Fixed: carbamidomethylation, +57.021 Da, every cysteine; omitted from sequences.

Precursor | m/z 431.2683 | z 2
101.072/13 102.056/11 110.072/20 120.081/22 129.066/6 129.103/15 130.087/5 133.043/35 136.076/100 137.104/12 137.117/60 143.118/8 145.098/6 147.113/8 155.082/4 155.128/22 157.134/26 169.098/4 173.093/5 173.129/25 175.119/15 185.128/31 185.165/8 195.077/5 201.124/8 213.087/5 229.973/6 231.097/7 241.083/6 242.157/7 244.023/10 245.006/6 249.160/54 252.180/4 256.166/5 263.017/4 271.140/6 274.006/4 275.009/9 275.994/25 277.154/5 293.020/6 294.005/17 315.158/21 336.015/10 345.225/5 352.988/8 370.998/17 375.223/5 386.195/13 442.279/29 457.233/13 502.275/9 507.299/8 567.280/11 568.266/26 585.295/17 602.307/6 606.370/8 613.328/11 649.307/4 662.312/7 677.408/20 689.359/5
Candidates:
* ALAVEGK(+8.01)R(+10.01) 45%
* another sequence or form 55%
Ions assigned:
101.072/13(?) 102.056/11(immonium E) 110.072/20(?) 120.081/22(?) 129.066/6(?) 129.103/15(?) 130.087/5(?) 133.043/35(?) 136.076/100(?) 137.104/12(?) 137.117/60(?) 143.118/8(?) 145.098/6(?) 147.113/8(?) 155.082/4(?) 155.128/22(?) 157.134/26(a2) 169.098/4(?) 173.093/5(?) 173.129/25(?) 175.119/15(?) 185.128/31(b2) 185.165/8(?) 195.077/5(?) 201.124/8(?) 213.087/5(?) 229.973/6(?) 231.097/7(?) 241.083/6(?) 242.157/7(?) 244.023/10(?) 245.006/6(?) 249.160/54(?) 252.180/4(?) 256.166/5(b3) 263.017/4(?) 271.140/6(?) 274.006/4(?) 275.009/9(?) 275.994/25(?) 277.154/5(?) 293.020/6(?) 294.005/17(?) 315.158/21(?) 336.015/10(?) 345.225/5(?) 352.988/8(?) 370.998/17(?) 375.223/5(?) 386.195/13(?) 442.279/29(?) 457.233/13(?) 502.275/9(?) 507.299/8(y4) 567.280/11(?) 568.266/26(?) 585.295/17(?) 602.307/6(?) 606.370/8(y5) 613.328/11(?) 649.307/4(?) 662.312/7(?) 677.408/20(b7) 689.359/5(?)

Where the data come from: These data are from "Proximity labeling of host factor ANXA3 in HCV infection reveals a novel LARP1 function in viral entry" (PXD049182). Conditions of this sample: organism: Homo sapiens; hepatitis C virus; strain: Huh7.5; material: cell lysate streptavidin pull-down; extract: biotinylated proteins, streptavidin enrichment, in-gel trypsin digest. Peptides were produced with trypsin as the protease. Spectra were recorded on Q Exactive using HCD fragmentation.